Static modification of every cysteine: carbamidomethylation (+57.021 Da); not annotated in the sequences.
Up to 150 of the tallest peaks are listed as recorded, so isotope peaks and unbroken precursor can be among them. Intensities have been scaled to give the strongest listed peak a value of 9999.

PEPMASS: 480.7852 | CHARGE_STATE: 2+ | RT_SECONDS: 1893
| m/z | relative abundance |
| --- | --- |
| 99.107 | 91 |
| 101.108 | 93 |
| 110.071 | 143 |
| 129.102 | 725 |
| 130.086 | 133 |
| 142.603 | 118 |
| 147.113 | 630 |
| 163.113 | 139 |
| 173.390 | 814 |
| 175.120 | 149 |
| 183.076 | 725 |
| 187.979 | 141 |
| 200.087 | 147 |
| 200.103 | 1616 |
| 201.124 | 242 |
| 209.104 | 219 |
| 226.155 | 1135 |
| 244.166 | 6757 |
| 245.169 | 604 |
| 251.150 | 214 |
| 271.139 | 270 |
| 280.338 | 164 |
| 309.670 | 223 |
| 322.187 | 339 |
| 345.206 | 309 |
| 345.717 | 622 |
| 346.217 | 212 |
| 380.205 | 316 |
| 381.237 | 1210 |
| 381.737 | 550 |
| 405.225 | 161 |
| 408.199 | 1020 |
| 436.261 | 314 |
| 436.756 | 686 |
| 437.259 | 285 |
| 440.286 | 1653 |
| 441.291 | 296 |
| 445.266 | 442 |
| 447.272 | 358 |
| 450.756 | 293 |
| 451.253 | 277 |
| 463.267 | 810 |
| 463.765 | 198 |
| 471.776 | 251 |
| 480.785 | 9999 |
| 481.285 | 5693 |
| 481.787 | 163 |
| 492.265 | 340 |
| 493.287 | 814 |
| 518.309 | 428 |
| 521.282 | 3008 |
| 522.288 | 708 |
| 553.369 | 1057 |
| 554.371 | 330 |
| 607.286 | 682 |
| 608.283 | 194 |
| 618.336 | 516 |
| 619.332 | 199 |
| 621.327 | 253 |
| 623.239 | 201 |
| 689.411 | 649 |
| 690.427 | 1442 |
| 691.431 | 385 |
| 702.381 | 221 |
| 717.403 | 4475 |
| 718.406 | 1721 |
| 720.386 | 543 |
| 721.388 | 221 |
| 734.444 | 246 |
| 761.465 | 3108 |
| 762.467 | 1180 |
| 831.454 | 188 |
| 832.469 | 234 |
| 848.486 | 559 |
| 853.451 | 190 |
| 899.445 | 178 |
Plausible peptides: {"AQAHLPVPK": "99%"}
Elemental formula: C44H73N13O11; Error: +0.6 ppm; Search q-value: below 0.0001; Protein: Putative ABC transporter-binding protein (FEAC_27220, A0A0D8FQH5); Position in protein: 176-184; Measured neutral mass: 959.556 Da; Termini: one end was not made by the enzyme
Annotation: 101.108 K immonium, 110.071 H immonium, 129.102 y1-H2O, 130.086 y1-NH3, 147.113 y1, 183.076 b2-NH3, 200.103 b2, 209.104 AH internal, 226.155 y2-H2O, 244.166 y2, 245.169 y2 isotope, 251.150 HL internal, 271.139 b3, 309.670 b6 2+, 322.187 AHL internal, 345.717 y6 2+, 346.217 y6 2+ isotope, 380.205 a4, 381.237 y7 2+, 381.737 y7 2+ isotope, 408.199 b4, 436.756 y8-NH3 2+, 437.259 y8-NH3 2+ isotope, 440.286 y4, 441.291 y4 isotope, 445.266 y8 2+, 447.272 HLPV internal, 471.776 parent-H2O 2+, 480.785 parent 2+, 481.285 parent 2+ isotope, 481.787 parent 2+ 2nd isotope, 493.287 a5, 521.282 b5, 522.288 b5 isotope, 553.369 y5, 554.371 y5 isotope, 618.336 b6, 689.411 a7, 690.427 y6, 691.431 y6 isotope, 717.403 b7, 718.406 b7 isotope, 761.465 y7, 762.467 y7 isotope

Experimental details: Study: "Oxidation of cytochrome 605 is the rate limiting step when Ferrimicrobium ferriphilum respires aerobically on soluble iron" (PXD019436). The biological material was derived from Ferrimicrobium acidiphilum DSM 19497. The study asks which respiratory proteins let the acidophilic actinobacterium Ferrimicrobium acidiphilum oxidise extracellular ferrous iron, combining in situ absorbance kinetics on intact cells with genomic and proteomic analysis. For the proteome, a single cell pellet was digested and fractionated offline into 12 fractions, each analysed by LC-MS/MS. Sample details: run type: fraction series; strain: DSM 19497; material: cells; fraction: basic reverse phase fraction 11. The sample was digested using trypsin. Fragmentation: HCD; instrument: Orbitrap Fusion.